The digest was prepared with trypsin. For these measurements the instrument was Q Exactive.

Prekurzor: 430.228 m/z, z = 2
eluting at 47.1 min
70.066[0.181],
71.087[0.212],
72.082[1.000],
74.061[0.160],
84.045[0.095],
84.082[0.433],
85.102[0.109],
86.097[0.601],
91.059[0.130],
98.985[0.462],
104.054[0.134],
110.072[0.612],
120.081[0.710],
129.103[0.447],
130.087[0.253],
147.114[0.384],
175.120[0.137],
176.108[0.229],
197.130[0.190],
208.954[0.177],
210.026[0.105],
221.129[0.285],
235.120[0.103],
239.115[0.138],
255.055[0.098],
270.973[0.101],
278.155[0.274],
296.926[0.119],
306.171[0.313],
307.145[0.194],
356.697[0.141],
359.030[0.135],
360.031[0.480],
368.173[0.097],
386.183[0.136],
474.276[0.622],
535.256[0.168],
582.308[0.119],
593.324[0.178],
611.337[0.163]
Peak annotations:
Imm-P 70.066
Imm-V 72.082
Imm-T 74.061
Imm-K-NH3 84.082
Imm-M 104.054
Imm-H 110.072
Imm-F 120.081
y1-H2O 129.103
y1-NH3 130.087
y1 147.114
int(PV) 197.130
a2 221.129
int(HP) 235.120
int(TH) 239.115
y2 278.155
y5^2+ 306.171
y6^2+ 356.697
b3-H2O 368.173
b3 386.183
y4 474.276
b5 582.308
y5 611.337
First choice: FTHPVMK
Confidence: 99%
Competing matches: n/a
Modifications: none; Molecular formula: C40H62N10O9S; Theoretical neutral mass: 858.4422 Da; Bond coverage: 5 of 6; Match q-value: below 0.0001; Observed mass: 858.441 Da